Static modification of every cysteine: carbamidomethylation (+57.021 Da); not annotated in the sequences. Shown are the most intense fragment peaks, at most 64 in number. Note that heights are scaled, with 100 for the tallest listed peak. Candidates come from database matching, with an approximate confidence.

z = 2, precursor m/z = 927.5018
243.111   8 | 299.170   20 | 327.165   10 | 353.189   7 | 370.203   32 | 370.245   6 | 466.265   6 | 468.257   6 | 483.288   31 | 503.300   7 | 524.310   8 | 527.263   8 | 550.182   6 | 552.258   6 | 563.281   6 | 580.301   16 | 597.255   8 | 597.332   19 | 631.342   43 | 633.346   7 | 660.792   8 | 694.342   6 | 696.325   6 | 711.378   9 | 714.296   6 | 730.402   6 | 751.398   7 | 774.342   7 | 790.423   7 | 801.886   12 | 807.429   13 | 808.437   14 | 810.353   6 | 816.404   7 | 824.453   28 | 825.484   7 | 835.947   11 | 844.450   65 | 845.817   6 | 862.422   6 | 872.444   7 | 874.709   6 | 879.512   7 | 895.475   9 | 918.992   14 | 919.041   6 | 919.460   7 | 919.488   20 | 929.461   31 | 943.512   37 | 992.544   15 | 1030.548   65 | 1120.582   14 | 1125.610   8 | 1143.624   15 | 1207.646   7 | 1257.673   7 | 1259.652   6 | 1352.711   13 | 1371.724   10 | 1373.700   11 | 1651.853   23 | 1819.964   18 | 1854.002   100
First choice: ALNALNNLSVNVENQIK
Confidence in the match: confident, 99%
Calculated mass: 1853.0007 Da
Intensity explained: 66%
Bond coverage: 11 of 16
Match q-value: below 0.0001
Source protein: Armadillo repeat containing 10 (ARMC10, A0ABI0NM64)
Protein positions: 123-139
Protein's organism: Bos taurus
Precursor neutral mass: 1852.989 Da
Order not shown by the fragments: A1-N3, N14-K17
Peak identities: 631.342: y5+, 730.402: y6+ +V, 844.450: y7+ +N, 943.512: y8+ +V, 1030.548: y9+ +S, 1143.624: y10+ +L, 1257.673: y11+ +N, 1371.724: y12+ +N, 299.170: b3+ +ALN, 370.203: b4+ +A, 483.288: b5+ +L, 597.332: b6+ +N, 711.378: b7+ +N, 824.453: b8+ +L, 1352.711: b13+, 370.245: y3-H2O+, 1125.610: y10-H2O+, 1651.853: y15-H2O+, 466.265: b5-NH3+, 580.301: b6-NH3+, 694.342: b7-NH3+, 807.429: b8-NH3+, 992.544: b10-H2O+, 918.992: precursor-NH3++, 1854.002: precursor+, 919.488: precursor-NH3++ isotope

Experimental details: Taxonomy: Bos taurus. Conditions of this sample: material: pool of 4 embryos; time: 8-12 cell stage. Peptides were generated by digestion with trypsin. Source instrument: timsTOF.